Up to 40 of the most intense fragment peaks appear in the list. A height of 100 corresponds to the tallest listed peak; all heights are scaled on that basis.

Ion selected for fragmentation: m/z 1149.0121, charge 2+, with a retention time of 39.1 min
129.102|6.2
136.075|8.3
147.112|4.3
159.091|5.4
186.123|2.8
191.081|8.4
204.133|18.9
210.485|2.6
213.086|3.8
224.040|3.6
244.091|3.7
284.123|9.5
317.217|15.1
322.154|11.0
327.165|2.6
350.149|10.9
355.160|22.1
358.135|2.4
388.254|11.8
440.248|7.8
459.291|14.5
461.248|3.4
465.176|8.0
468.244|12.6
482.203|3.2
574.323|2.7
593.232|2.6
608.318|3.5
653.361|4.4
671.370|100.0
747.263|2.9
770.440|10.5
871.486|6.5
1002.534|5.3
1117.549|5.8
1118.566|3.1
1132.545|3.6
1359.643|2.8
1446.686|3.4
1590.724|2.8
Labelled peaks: 147.112 y1; 204.133 y2; 317.217 y3; 388.254 y4; 459.291 y5; 574.323 y6; 671.370 y7; 770.440 y8; 871.486 y9; 1002.534 y10; 1117.549 y11; 1359.643 y13; 1446.686 y14; 1590.724 y16; 350.149 b2; 465.176 b3; 593.232 b4; 129.102 y1-H2O; 186.123 y2-H2O; 653.361 y7-H2O; 322.154 a2; 213.086 int. PD; 244.091 int. DQ; 284.123 int. PDA; 355.160 int. PDAA; 358.135 int. DQN; 468.244 int. PDAAI; 136.075 imm. Y; 159.091 imm. W
Proposed peptide: YWDQNGSSNQDMTVPDAAIGK (prob. 99%)
PTMs: none; Molecular formula: C97H145N27O36S; Error: +1.3 ppm; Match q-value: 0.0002; Residues the ladder does not order: Y1-W2, G6-S7, N9-Q10

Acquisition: The proteins had been digested by trypsin. Spectra were acquired on Q Exactive HF.